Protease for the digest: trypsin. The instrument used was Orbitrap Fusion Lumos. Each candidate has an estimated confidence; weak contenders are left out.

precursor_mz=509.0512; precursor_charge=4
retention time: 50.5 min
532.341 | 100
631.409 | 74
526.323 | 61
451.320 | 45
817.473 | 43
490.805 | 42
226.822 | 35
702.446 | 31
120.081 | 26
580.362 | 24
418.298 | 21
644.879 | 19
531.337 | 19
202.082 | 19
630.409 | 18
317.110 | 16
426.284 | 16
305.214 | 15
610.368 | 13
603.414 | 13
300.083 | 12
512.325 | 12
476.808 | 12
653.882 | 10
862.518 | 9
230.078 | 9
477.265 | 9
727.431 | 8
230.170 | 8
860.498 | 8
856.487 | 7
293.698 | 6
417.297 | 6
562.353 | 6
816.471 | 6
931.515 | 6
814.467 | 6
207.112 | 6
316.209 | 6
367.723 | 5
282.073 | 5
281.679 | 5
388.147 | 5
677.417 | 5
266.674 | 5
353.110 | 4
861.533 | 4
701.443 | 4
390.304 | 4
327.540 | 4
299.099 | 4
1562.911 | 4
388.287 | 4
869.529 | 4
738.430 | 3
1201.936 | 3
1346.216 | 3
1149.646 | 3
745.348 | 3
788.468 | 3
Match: (tmtpro)-K(tmtpro)NEAPASFEK(tmtpro) (99%)
Modifications: a TMTpro tag on the N-terminus, a TMTpro tag on K1 and a TMTpro tag on K10 | Calculated monoisotopic mass: 2032.1775 Da | Backbone bonds with an ion: 7 of 9 | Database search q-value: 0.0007 | Observed mass: 2032.176 Da
Labelled peaks:
mz,ion
451.32,y1+ +K(tmtpro)
580.36,y2+ +E
727.43,y3+ +F
814.47,y4+ +S
426.28,b2++ +(tmtpro)-K(tmtpro)N
490.81,b3++ +E
526.32,b4++ +A
610.37,b6++ +PA
653.88,b7++ +S
562.35,y2-H2O+
281.68,y2-H2O++
644.88,b7-H2O++
120.08,imm F
305.21,cleaved tag